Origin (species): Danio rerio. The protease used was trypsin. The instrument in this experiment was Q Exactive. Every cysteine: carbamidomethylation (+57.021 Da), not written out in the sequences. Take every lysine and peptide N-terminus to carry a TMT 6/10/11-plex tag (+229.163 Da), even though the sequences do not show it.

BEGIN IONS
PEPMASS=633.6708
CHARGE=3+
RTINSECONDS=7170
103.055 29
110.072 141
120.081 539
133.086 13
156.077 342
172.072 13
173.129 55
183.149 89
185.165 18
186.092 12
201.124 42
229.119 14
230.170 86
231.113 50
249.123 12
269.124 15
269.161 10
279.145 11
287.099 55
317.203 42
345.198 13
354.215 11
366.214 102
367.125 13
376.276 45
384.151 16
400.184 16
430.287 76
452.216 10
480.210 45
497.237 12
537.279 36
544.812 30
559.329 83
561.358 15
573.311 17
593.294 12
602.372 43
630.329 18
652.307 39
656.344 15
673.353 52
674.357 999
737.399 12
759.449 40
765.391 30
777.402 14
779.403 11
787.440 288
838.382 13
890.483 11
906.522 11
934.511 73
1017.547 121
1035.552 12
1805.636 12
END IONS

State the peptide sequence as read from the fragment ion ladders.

Precursor m/z 633.6708 at 3+ works out to 1897.991 Da neutral mass.

y series from the C-terminal end, starting value H2O + H+ (19.018):
y1 156.077: +137.059 = H
y2 269.161: +113.084 = L/I
y3 366.214: +97.053 = P
y5 537.279: +171.065 = a gap that may be G + N (this step gives no order)
y6 652.307: +115.028 = D
y7 765.391: +113.084 = L/I
The gap from the last y ion to the whole peptide (MH+) is 1133.61, which corresponds to residues not identified by this step

With a proton (1.007) as the starting point, the b ladder from the N-terminus reads:
b1 317.203: +316.196 = S with the terminal +229.16
b2 430.287: +113.084 = L/I
b3 559.329: +129.042 = E
b4 674.357: +115.028 = D
b5 787.440: +113.083 = L/I
b6 934.511: +147.071 = F
b7 1035.552: +101.041 = T

From b 1035.552, y 765.391 and the neutral mass: 99.06 = V

Together the steps give SLEDLFTVLD[gap 171.065]PLH, with each open stretch written as its mass. Any L could be I.

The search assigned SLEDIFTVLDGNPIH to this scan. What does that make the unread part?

GN weighs 171.064, for the gap of 171.065.
Its calculated mass is 1897.999 Da, and the precursor gives 1897.991.

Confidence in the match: confident, 99%
Fragment matches:
- 110.072: imm. H
- 120.081: imm. F
- 156.077: y1
- 172.072: internal-GN
- 173.129: internal-TV-CO
- 201.124: internal-TV
- 229.119: internal-DI
- 230.170: whole tag
- 231.113: internal-FT-H2O
- 249.123: internal-FT
- 269.124: internal-GNP
- 269.161: y2
- 287.099: internal-DGN
- 317.203: b1
- 366.214: y3
- 384.151: internal-DGNP
- 400.184: internal-LDGN
- 430.287: b2
- 537.279: y5
- 559.329: b3
- 652.307: y6
- 656.344: b4-H2O
- 674.357: b4
- 759.449: a5
- 765.391: y7
- 787.440: b5
- 934.511: b6
- 1017.547: b7-H2O
- 1035.552: b7